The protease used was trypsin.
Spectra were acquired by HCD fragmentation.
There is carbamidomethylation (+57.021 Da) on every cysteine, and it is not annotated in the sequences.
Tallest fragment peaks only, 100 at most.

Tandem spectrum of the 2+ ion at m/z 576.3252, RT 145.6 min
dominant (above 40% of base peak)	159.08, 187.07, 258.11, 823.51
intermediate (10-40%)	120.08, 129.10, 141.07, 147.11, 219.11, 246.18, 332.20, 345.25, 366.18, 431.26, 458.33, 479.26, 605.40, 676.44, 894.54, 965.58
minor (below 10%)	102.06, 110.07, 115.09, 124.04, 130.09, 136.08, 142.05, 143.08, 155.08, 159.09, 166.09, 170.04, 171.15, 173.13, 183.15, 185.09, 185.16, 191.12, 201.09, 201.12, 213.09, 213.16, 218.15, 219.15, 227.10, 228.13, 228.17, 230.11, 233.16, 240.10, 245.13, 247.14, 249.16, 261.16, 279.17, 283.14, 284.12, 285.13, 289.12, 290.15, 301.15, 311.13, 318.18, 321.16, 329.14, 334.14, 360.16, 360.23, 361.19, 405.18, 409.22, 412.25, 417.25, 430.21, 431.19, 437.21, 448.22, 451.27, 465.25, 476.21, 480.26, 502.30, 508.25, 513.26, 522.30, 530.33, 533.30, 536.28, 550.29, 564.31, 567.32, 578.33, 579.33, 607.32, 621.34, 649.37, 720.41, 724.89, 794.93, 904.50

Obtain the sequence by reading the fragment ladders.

The precursor is at m/z 576.3252, its charge is 2+, and its neutral mass is 1150.636 Da.

Here is the y series, read from the C-terminus and starting from water plus a proton (19.018):
y1 147.11: +128.09 = K
y2 246.18: +99.07 = V
y3 345.25: +99.07 = V
y4 458.33: +113.08 = L/I
y5 605.40: +147.07 = F
y6 676.44: +71.04 = A
y7 823.51: +147.07 = F
y8 894.54: +71.03 = A
y9 965.58: +71.04 = A
Interval from the last y ion to the full peptide (MH+): 186.06 = a gap, perhaps W, or A + D, or E + G

b ions: N-terminus first, starting mass one proton (1.007):
b 187.07: +186.06 = a gap, perhaps W, or A + D, or E + G
b 258.11: +71.04 = A
b 329.14: +71.03 = A
b 476.21: +147.07 = F

Together the steps give {186.06}AAFAFLVVK, with each open stretch written as its mass. L = Leu or Ile.

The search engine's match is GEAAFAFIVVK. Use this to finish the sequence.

186.06: GE, 186.064 by calculation
Peptide mass: 1150.639 Da (calculated).

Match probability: 99%
Peak labels: immonium E at 102.06, int(AA-CO) at 115.09, immonium F at 120.08, y1-H2O at 129.10, y1-NH3 at 130.09, int(AA) at 143.08, y1 at 147.11, a2 at 159.08, int(IV-CO) at 185.16, b2 at 187.07, int(AF-CO) at 191.12, int(EA) at 201.09, int(IV) at 213.16, int(AF) at 219.11, y2-H2O at 228.17, a3 at 230.11, int(FI-CO) at 233.16, b3-H2O at 240.10, y2 at 246.18, b3 at 258.11, int(FI) at 261.16, int(AAF) at 290.15, a4 at 301.15, b4-H2O at 311.13, b4 at 329.14, int(AFI) at 332.20, y3 at 345.25, int(FIV) at 360.23, int(AAFA) at 361.19, int(FAF) at 366.18, y7^2 at 412.25, int(AFIV) at 431.26, a5 at 448.22, y4 at 458.33, b5 at 476.21, int(FAFI) at 479.26, precursor-H2O^2 at 567.32, y5 at 605.40, y6 at 676.44, y7 at 823.51, y8 at 894.54, y9 at 965.58